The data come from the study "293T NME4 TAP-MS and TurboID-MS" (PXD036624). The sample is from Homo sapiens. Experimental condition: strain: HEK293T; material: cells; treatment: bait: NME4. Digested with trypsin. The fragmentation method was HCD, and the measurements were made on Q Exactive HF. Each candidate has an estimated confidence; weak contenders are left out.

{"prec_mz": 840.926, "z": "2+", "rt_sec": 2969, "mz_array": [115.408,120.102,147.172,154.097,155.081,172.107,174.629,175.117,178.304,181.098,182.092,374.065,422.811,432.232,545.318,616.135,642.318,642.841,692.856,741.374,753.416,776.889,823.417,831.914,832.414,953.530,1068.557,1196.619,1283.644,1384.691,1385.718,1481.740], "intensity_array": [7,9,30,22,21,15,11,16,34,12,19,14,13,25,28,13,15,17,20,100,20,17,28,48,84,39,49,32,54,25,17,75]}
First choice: QAPTSGADLSAHLWAR, probability 99%
Molecular formula: C73H113N23O23
Calculated monoisotopic mass: 1679.8380 Da
Intensity explained: 76%
Bond coverage: 11 of 15
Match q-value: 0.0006
Peptide ends: one end was not made by the enzyme
Stretches of unproven order: G6-A7, L9-S10, A11-H12, W14-A15
Interpreted peaks:
ion	m/z
y1	175.117
y3	432.232
y4	545.318
y6	753.416
y8	953.530
y9	1068.557
y11	1196.619
y12	1283.644
y12²⁺	642.318
y13	1384.691
y13²⁺	692.856
y14	1481.740
y14²⁺	741.374
y15²⁺	776.889
y7-NH3	823.417
b2-H2O	182.092
a2	172.107
precursor-H2O²⁺	831.914
precursor-NH3²⁺	832.414